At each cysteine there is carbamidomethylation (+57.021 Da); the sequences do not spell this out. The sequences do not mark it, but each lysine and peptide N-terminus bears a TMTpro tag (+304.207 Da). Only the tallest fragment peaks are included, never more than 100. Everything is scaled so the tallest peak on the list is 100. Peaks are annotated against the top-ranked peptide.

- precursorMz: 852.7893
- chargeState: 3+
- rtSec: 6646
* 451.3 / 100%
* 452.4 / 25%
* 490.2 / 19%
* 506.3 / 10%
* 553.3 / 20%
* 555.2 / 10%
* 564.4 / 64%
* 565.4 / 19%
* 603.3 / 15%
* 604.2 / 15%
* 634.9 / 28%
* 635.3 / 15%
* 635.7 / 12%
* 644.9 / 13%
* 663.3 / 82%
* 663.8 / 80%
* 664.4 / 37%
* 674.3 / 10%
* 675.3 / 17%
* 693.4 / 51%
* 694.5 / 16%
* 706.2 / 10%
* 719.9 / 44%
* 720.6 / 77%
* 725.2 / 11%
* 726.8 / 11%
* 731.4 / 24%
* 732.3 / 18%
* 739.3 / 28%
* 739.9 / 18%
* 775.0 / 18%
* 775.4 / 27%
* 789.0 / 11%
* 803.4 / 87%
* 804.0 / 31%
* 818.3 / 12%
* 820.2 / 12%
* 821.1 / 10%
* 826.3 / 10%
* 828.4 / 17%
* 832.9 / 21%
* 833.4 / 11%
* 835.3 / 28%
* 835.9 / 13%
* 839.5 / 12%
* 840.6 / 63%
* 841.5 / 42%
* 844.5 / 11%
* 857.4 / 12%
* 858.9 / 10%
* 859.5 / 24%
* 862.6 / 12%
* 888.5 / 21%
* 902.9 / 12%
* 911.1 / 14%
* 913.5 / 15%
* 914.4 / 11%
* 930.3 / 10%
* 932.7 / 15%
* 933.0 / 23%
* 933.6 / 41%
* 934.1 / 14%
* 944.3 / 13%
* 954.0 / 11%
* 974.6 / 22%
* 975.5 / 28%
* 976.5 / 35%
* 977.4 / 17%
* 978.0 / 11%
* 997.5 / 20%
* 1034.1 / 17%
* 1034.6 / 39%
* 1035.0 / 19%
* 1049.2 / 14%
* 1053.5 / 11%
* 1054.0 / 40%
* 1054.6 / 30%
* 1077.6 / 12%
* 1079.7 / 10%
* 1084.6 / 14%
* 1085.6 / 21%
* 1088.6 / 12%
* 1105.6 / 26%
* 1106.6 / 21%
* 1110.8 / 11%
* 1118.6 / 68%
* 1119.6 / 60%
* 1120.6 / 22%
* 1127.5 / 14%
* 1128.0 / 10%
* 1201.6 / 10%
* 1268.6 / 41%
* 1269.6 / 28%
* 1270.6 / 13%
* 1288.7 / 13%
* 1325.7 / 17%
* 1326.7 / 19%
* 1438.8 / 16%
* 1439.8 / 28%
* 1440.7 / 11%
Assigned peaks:
m/z 451.3: y1
m/z 564.4: y2
m/z 693.4: y3
m/z 840.6: y4
m/z 1118.6: y6
m/z 1288.7: y8
m/z 644.9: y8²⁺
m/z 1034.6: y14²⁺
m/z 974.6: b6
m/z 1105.6: b7
m/z 1268.6: b8
m/z 634.9: b8²⁺
m/z 1325.7: b9
m/z 663.3: b9²⁺
m/z 1438.8: b10
m/z 719.9: b10²⁺
m/z 858.9: b12²⁺
m/z 932.7: b13²⁺
m/z 1053.5: b15²⁺
m/z 1088.6: b7-NH3
m/z 1077.6: a7
m/z 452.4: y1 13C
m/z 565.4: y2 13C
m/z 694.5: y3 13C
m/z 841.5: y4 13C
m/z 1106.6: b7 13C
m/z 1119.6: y6 13C
m/z 1269.6: b8 13C
Hits:
1) IAQDLEMYGIN(deam)YFEIK (95%)
Formula: C106[13C]14H184N20[15N]4O34S
Mass error: -0.7 ppm
Explained intensity: 40%
Backbone bonds with an ion: 10 of 15
Species: Homo sapiens
Observed mass: 2555.346 Da
Order taken from the database: I1-A2, Q3-E6, N11-Y12

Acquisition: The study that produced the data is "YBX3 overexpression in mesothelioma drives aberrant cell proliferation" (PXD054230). Sample organism: Homo sapiens. OOPS (AGPC phase partition) interfaces and inputs solubilised in RapiGest, reduced, alkylated, trypsin digested, TMTpro labelled, high-pH reverse-phase fractionated; nano-LC C18 on Orbitrap Eclipse, DDA with TMT MS2/MS3. Sample details: material: cultured cells; mixed conditions: mesothelioma patient-derived cell lines 7T, 8T, 13T and healthy primary control cells. Proteolytic enzyme: trypsin. Fragmentation type: CID. Low-resolution MS/MS; allow 0.5 m/z on fragment masses.